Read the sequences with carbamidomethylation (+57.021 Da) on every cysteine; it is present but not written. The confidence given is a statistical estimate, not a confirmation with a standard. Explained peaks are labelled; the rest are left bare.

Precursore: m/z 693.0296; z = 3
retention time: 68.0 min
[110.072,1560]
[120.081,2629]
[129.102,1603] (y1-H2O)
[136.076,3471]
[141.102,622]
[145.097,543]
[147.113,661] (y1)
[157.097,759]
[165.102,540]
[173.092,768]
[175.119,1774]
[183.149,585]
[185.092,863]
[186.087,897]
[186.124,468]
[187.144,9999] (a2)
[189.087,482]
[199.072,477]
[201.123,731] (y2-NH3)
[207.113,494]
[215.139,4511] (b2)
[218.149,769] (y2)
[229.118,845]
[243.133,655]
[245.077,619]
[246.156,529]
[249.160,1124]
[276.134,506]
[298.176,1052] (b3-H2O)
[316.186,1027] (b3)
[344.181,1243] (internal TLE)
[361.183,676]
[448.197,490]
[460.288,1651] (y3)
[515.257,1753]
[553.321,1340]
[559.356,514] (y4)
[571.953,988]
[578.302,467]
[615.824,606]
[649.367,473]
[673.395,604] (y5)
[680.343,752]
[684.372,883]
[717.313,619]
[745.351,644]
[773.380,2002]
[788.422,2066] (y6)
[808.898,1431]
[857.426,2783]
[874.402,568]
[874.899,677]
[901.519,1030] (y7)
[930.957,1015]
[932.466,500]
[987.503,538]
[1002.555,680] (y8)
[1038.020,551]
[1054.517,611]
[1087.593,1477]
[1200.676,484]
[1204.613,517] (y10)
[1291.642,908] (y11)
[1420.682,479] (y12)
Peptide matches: {"TITLEVESSDTIDNVK[+114.0429]AK": "99%"}
Modifications: a diglycine remnant of ubiquitin on K16; Calculated monoisotopic mass: 2076.0586 Da; Mass error: +4.0 ppm; Residues the ladder does not order: T1-I2, L4-V6, S9-D10

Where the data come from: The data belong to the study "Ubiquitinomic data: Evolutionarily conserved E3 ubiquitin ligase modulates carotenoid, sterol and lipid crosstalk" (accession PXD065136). Sample source (organism): Phaffia rhodozyma. Conditions of this sample: strain: CBS 6938; genotype: wild type; material: cells; time: 12 h culture; extract: K-ε-GG ubiquitin remnant peptide enrichment. Digestion enzyme: trypsin. Recorded with HCD fragmentation (instrument: Q Exactive HF-X).